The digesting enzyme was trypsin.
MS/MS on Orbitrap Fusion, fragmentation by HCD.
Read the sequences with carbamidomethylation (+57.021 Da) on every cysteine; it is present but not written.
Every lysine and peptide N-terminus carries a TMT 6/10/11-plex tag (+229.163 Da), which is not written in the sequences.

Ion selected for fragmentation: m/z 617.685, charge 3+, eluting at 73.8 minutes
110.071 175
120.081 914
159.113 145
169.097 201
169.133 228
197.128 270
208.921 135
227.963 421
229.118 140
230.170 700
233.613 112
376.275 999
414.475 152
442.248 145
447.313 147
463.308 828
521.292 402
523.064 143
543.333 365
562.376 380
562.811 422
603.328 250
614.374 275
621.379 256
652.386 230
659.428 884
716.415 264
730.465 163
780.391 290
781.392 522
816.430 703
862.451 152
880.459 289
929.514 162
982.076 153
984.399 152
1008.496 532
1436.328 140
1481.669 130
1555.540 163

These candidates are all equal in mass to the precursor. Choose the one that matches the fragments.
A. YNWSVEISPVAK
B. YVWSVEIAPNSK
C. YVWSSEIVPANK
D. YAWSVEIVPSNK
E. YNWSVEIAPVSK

Choose E, YNWSVEIAPVSK. How many b and y ions does each candidate match? 5 for A, 2 for B, 1 for C, 1 for D and 7 for E.

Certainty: 0.99
Peak identities:
  230.17 whole tag
  376.28 y1+
  463.31 y2+
  562.38 y3+
  659.43 y4+
  730.47 y5+
  780.39 b4+
  1008.50 b6+